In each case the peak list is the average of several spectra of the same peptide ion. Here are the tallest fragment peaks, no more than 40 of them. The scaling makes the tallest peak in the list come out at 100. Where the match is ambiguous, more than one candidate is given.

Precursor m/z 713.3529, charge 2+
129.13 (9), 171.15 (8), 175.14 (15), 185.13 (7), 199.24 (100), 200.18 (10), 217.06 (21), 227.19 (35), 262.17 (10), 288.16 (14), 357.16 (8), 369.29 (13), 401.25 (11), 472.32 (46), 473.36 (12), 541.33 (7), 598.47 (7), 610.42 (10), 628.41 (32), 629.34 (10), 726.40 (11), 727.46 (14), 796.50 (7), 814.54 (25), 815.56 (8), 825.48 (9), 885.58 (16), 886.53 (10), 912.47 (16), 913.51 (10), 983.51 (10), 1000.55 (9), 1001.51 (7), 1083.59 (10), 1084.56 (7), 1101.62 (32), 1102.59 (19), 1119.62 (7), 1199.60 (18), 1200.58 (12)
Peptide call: LITDASVSS(+79.97)PISR
Assignment confidence: strong
Formula: C57H101N16O24P | Share of listed intensity explained: 76% | Bonds covered: 8 of 12 | Residues whose order the peaks leave open: T3-D4, S8-S9, P10-I11
Labelled peaks:
mz,ion
175.14,y(1)
199.24,a(2)
227.19,b(2)
262.17,y(2)
472.32,y(4)
473.36,y(4) isotope
541.33,y(5)-H3PO4
628.41,y(6)-H3PO4
629.34,y(6)-H3PO4 isotope
726.40,y(6)
727.46,y(7)-H3PO4
814.54,y(8)-H3PO4
815.56,y(8)-H3PO4 isotope
825.48,y(7)
885.58,y(9)-H3PO4
886.53,y(9)-H3PO4 isotope
912.47,y(8)
913.51,y(8) isotope
983.51,y(9)
1000.55,y(10)-H3PO4
1101.62,y(11)-H3PO4
1102.59,y(11)-H3PO4 isotope
1199.60,y(11)
1200.58,y(11) isotope

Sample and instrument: The sample is from Zea mays. Spectra were acquired by HCD fragmentation. Low-resolution MS/MS; allow 0.5 m/z on fragment masses.